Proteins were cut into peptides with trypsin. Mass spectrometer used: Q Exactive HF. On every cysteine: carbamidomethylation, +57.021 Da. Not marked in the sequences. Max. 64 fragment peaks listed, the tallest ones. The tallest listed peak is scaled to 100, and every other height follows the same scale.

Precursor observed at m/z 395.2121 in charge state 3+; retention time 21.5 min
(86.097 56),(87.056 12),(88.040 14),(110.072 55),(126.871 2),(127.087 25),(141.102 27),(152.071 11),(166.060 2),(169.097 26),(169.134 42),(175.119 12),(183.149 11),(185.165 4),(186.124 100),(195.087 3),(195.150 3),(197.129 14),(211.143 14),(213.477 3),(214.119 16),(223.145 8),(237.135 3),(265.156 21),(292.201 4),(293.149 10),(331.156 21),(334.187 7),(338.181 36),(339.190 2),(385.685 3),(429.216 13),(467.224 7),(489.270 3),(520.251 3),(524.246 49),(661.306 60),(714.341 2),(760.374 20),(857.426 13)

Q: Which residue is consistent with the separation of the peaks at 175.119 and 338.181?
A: Gap 163.062: tyrosine (Y), residue mass 163.063.

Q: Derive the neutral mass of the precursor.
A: Using (m/z − 1.00728) × 3, the mass is 1182.614 Da.

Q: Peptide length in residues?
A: 10 residues.

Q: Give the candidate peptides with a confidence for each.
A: NVLPVHGEYR
P(correct): 0.99

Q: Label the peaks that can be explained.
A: 86.097 Imm-L/I, 87.056 a1+, 110.072 Imm-H, 169.134 int. PV-CO, 175.119 y1+, 183.149 int. LP-CO, 186.124 a2+, 195.087 int. HG, 197.129 int. PV, 211.143 int. LP, 214.119 b2+, 237.135 int. VH, 331.156 y5++, 334.187 int. PVH, 338.181 y2+, 429.216 y7++, 467.224 y3+, 520.251 int. PVHGE, 524.246 y4+, 661.306 y5+, 760.374 y6+, 857.426 y7+

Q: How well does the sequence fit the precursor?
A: Since the calculated m/z is 395.2121, the error works out to -0.1 ppm.

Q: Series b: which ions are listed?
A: b2.

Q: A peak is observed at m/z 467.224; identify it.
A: Assignment for m/z 467.224: y3+, i.e. the last 3 residues (EYR), charge 1+.

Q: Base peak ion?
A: The peak at m/z 186.124 is the ion a2+, which here means the first 2 residues (NV), charge 1+, minus CO.